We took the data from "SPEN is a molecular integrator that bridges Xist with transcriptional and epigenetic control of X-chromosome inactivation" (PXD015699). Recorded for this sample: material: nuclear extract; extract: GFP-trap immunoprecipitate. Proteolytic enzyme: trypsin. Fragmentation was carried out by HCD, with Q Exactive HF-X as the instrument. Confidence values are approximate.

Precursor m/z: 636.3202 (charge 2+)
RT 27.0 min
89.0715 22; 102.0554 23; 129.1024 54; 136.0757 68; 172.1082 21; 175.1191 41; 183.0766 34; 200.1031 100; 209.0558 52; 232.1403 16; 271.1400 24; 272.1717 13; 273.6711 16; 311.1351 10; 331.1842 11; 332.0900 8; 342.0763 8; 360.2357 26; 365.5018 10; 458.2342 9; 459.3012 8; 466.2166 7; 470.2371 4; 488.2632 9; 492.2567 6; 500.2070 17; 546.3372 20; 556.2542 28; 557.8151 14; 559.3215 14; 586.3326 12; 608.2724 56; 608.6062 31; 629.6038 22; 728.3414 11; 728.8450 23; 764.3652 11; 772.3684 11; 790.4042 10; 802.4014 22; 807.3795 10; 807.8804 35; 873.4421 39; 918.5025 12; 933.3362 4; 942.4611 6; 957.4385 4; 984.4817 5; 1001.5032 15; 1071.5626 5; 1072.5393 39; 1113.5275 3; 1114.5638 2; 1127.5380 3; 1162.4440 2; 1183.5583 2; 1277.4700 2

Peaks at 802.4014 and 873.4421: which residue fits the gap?
Observed 71.0407, residue mass 71.0371, matched to alanine (A).

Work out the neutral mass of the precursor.
Subtract 1.00728 from the m/z and multiply the result by 2: 1270.626 Da.

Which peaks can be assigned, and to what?
175.1191 [y1], 559.3215 [y5], 802.4014 [y7], 873.4421 [y8], 1001.5032 [y9], 1072.5393 [y10], 200.1031 [b2], 271.1400 [b3], 470.2371 [b5], 984.4817 [y9-NH3], 183.0766 [b2-NH3], 172.1082 [a2], 102.0554 [Imm-E]

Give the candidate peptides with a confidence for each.
AQAQAQDAELAR
Probability correct: 0.99
Also possible: none

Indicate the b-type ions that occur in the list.
b2, b3 and b5.